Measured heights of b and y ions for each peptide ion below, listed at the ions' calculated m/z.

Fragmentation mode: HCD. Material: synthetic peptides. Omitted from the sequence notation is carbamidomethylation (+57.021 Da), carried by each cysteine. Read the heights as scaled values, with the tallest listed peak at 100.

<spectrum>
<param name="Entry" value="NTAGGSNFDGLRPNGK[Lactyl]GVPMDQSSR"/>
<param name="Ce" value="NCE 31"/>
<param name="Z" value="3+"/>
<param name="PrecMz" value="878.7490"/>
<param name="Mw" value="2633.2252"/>
<peaks>
  <peak mz="175.119" intensity="71" label="y1"/>
  <peak mz="216.098" intensity="100" label="b2"/>
  <peak mz="262.151" intensity="9" label="y2"/>
  <peak mz="287.135" intensity="8" label="b3"/>
  <peak mz="344.156" intensity="24" label="b4"/>
  <peak mz="362.158" intensity="1" label="y6 2+"/>
  <peak mz="401.178" intensity="5" label="b5"/>
  <peak mz="410.685" intensity="24" label="y7 2+"/>
  <peak mz="460.219" intensity="7" label="y8 2+"/>
  <peak mz="477.242" intensity="49" label="y4"/>
  <peak mz="488.210" intensity="8" label="b6"/>
  <peak mz="588.788" intensity="22" label="y10 2+"/>
  <peak mz="592.269" intensity="10" label="y5"/>
  <peak mz="602.253" intensity="5" label="b7"/>
  <peak mz="749.321" intensity="9" label="b8"/>
  <peak mz="820.362" intensity="40" label="y7"/>
  <peak mz="943.463" intensity="5" label="y17 2+"/>
  <peak mz="976.452" intensity="17" label="y9"/>
  <peak mz="1146.045" intensity="6" label="y21 2+"/>
  <peak mz="1174.556" intensity="1" label="y22 2+"/>
  <peak mz="1176.568" intensity="21" label="y10"/>
  <peak mz="1233.589" intensity="34" label="y11"/>
  <peak mz="1287.608" intensity="5" label="b13"/>
  <peak mz="1347.632" intensity="4" label="y12"/>
  <peak mz="1444.685" intensity="8" label="y13"/>
  <peak mz="1600.786" intensity="2" label="y14"/>
</peaks>
</spectrum>

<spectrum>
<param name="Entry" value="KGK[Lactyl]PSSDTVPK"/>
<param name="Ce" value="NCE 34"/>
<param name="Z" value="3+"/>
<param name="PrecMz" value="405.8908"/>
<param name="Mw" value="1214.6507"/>
<peaks>
  <peak mz="147.113" intensity="43" label="y1"/>
  <peak mz="186.124" intensity="17" label="b2"/>
  <peak mz="244.166" intensity="100" label="y2"/>
  <peak mz="646.341" intensity="14" label="y6"/>
  <peak mz="733.373" intensity="13" label="y7"/>
</peaks>
</spectrum>

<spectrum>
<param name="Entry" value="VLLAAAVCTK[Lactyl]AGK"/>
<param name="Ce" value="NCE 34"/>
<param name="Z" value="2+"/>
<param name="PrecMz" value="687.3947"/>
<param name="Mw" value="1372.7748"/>
<peaks>
  <peak mz="147.113" intensity="19" label="y1"/>
  <peak mz="204.134" intensity="12" label="y2"/>
  <peak mz="213.160" intensity="100" label="b2"/>
  <peak mz="275.171" intensity="14" label="y3"/>
  <peak mz="326.244" intensity="31" label="b3"/>
  <peak mz="397.281" intensity="7" label="b4"/>
  <peak mz="468.318" intensity="7" label="b5"/>
  <peak mz="475.287" intensity="17" label="y4"/>
  <peak mz="539.355" intensity="8" label="b6"/>
  <peak mz="576.335" intensity="20" label="y5"/>
</peaks>
</spectrum>